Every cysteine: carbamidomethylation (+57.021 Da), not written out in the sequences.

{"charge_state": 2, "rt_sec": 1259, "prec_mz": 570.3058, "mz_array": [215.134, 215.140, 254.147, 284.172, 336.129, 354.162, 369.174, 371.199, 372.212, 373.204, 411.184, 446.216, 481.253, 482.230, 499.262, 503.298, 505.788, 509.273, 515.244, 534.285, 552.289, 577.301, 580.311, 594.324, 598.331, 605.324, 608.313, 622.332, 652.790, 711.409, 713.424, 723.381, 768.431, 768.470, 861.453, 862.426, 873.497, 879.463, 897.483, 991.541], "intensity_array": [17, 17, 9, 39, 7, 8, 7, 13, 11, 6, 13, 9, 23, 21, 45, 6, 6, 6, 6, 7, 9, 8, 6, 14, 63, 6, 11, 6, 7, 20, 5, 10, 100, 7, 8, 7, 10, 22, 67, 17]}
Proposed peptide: ELEGLVQSHK 0.99
Formula: C49H82N14O17
Backbone bonds with an ion: 8 of 9
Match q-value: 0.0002
Neutral mass: 1138.597 Da
Fragment matches: 215.140 (a2), 284.172 (y2), 354.162 (b3-H2O), 371.199 (y3), 411.184 (b4-H2O), 481.253 (y4-H2O), 482.230 (y4-NH3), 499.262 (y4), 505.788 (y9(2+)), 580.311 (y5-H2O), 598.331 (y5), 711.409 (y6), 768.431 (y7), 879.463 (y8-H2O), 897.483 (y8)

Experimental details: The proteins were cleaved with trypsin. Note that the instrument was timsTOF Pro.